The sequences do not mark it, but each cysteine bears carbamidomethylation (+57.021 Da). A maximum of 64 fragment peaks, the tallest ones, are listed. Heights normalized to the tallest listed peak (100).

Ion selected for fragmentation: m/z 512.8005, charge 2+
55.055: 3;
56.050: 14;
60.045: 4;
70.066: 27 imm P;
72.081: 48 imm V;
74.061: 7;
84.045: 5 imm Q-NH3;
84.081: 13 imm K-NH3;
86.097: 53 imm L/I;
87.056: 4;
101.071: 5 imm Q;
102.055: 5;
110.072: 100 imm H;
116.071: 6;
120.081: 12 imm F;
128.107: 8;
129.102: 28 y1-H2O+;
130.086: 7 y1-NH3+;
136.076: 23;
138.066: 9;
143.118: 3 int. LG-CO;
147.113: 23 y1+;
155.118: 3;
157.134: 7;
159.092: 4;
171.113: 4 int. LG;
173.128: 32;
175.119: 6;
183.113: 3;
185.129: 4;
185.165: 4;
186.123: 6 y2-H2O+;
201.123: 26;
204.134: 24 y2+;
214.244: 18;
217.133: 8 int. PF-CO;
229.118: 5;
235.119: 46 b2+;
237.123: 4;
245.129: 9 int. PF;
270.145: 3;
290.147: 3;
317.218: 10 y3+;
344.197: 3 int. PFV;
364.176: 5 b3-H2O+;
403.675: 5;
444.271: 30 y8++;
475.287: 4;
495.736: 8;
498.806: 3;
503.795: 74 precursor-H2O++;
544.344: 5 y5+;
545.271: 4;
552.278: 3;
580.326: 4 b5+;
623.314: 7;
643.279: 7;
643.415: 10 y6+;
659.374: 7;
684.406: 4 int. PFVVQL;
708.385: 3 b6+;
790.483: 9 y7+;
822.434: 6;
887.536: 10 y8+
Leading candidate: HPFVVQLGK (99%)
Modified residues: none
Precursor error: -0.1 ppm
Bond coverage: 8 of 8
Protein match: Phosphomethylpyrimidine kinase (CNAG_03592, J9VW12)
Position in protein: 359-367
Order not shown by the fragments: none

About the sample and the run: Species sampled: Cryptococcus neoformans VNI. Conditions of this sample: strain: clinical isolate 2807 (VNI); material: cytoplasmic protein extract of yeast cells; medium: minimal medium. Proteins were proteolysed with trypsin. Spectra from Q Exactive HF.